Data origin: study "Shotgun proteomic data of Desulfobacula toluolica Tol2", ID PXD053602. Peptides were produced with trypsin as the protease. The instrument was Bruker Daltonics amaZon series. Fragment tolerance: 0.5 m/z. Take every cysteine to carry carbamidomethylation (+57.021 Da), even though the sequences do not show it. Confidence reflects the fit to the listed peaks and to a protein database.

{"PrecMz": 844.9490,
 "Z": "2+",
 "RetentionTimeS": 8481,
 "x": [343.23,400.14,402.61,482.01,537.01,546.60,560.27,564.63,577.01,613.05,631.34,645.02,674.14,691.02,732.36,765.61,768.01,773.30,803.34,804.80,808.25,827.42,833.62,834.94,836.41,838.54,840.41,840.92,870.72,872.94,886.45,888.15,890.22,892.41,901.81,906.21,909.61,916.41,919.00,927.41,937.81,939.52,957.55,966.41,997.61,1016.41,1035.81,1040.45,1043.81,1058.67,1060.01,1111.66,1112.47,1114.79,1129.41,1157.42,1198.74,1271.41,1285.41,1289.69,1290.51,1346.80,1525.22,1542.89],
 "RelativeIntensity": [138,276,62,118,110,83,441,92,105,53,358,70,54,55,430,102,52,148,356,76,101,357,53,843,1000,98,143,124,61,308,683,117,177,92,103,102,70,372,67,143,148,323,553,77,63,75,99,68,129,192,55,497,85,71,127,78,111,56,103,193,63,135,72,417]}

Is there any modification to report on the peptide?
Nope.

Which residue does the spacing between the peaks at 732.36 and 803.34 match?
The interval measures 70.98 and matches alanine (A), residue mass 71.04.

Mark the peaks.
343.23 is y3, 400.14 is y4, 560.27 is y5, 631.34 is y6, 674.14 is b6, 732.36 is y7, 773.30 is b7, 803.34 is y8, 836.41 is precursor-18^2, 886.45 is b8, 916.41 is y9, 939.52 is b9-18, 957.55 is b9, 997.61 is y10-18, 1040.45 is b10-18, 1058.67 is b10, 1111.66 is b11-18, 1112.47 is b11-18 isotope, 1114.79 is y11, 1129.41 is b11, 1289.69 is b12, 1290.51 is b12 isotope, 1346.80 is b13, 1542.89 is b15

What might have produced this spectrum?
QAFDLVVLATACGPVK
Est. probability: 0.98

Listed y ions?
y3, y4, y5, y6, y7, y8, y9 and y11.